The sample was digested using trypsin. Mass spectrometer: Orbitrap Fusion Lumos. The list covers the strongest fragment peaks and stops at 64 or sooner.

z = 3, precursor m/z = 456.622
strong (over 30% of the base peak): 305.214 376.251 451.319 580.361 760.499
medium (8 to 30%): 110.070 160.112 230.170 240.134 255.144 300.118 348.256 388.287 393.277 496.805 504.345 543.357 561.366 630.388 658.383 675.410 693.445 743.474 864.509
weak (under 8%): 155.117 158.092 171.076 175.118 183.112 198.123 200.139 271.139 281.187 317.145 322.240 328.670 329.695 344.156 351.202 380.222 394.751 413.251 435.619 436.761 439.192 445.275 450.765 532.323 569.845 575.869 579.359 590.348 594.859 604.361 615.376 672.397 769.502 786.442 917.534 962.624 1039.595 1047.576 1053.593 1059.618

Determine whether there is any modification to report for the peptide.
Yes, the peptide is modified: a TMTpro tag on K2 and a TMTpro tag on K7.

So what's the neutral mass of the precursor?
In daltons, 1366.844, from (m/z − 1.00728) × 3.

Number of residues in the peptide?
It contains 7 residues.

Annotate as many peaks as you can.
- 451.319: y1 +K(tmtpro)
- 580.361: y2 +E
- 693.445: y3 +L
- 864.509: y5 +GN
- 504.345: b2 +AK(tmtpro)
- 561.366: b3 +G
- 281.187: b3++
- 675.410: b4 +N
- 394.751: b5++ +L
- 917.534: b6 +E
- 543.357: b3-H2O
- 658.383: b4-NH3
- 329.695: b4-NH3++
- 305.214: cleaved tag

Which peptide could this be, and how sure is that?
{"AK(tmtpro)GNLEK(tmtpro)": "probable"}

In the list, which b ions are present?
b2, b3, b4, b5 and b6.

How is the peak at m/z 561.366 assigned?
m/z 561.366 = b3; the first 3 residues (AKG), charge 1+.

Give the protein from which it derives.
Myosin-2 (Myh2, G3UW82), residues 1248 to 1254; the same sequence is also encoded elsewhere (other genes: 2).

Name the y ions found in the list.
y1, y2, y3 and y5.